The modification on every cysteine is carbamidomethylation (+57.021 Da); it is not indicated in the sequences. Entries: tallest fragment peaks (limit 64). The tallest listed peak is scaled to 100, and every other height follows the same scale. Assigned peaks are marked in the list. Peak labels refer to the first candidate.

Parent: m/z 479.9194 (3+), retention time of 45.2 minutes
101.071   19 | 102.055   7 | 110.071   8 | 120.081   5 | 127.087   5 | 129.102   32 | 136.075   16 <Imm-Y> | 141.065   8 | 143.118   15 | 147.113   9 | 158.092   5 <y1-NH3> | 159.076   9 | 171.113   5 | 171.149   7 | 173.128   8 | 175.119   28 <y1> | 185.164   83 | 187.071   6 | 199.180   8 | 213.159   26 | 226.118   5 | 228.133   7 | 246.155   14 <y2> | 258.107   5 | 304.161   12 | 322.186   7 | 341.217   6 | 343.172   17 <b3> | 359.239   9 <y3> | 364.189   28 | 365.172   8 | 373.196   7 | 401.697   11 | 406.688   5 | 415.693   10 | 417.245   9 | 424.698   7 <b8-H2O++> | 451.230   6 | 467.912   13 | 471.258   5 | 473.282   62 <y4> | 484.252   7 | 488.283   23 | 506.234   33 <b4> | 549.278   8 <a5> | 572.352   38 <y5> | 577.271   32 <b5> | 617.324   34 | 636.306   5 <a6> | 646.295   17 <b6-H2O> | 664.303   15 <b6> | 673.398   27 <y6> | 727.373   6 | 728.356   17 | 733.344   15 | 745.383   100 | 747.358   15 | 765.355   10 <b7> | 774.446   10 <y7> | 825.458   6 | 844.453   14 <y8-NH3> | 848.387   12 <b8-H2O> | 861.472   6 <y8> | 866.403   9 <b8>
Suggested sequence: RADYASTTVNIAR
Confidence in the match: 99%
Modified residues: none
Calculated monoisotopic mass: 1436.7372 Da
Share of listed intensity explained: 39%
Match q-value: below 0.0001
Measured neutral mass: 1436.736 Da
Residues whose order the peaks leave open: R1-D3
Likely also present: LVQEALER/2 at m/z 479.27, with b2 213.159, y2 304.161, b3 341.217, y3 417.245, y4 488.283, y5 617.324, y6 745.383

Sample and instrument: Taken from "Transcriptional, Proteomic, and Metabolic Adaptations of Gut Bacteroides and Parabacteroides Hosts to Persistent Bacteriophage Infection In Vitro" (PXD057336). Enzyme used for proteolysis: trypsin. Acquired on Orbitrap Exploris 480 with HCD.